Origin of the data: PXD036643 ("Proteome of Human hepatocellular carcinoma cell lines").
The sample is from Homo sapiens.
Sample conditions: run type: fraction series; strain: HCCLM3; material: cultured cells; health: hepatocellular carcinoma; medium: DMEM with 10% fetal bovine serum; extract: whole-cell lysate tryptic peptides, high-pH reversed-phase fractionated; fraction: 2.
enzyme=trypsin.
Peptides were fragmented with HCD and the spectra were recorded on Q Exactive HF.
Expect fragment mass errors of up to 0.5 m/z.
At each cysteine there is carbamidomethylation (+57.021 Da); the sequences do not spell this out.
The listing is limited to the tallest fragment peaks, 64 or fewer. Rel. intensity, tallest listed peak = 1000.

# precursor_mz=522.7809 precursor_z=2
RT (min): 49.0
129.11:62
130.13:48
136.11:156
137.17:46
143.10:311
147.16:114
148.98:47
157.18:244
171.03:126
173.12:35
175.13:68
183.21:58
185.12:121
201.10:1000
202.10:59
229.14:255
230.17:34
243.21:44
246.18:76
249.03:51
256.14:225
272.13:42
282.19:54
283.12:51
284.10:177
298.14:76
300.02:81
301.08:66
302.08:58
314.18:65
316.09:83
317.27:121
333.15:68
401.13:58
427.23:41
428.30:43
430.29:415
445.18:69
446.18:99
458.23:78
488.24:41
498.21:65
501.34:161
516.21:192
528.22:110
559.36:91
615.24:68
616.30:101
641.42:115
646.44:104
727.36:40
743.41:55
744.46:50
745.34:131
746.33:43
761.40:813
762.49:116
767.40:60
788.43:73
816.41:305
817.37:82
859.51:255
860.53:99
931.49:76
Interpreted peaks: {"y1-H2O": 129.11, "y1": 147.16, "a3": 256.14, "b3": 284.10, "y3": 333.15, "y4": 430.29, "b5": 528.22, "y7-H2O": 743.41, "y7": 761.40, "y7 13C": 762.49, "y9": 931.49}
Top candidate: LLGEDSPVSK
How sure: 65%
Runners-up: LGLEDSPVSK, 35%
Neutral mass: 1043.547 Da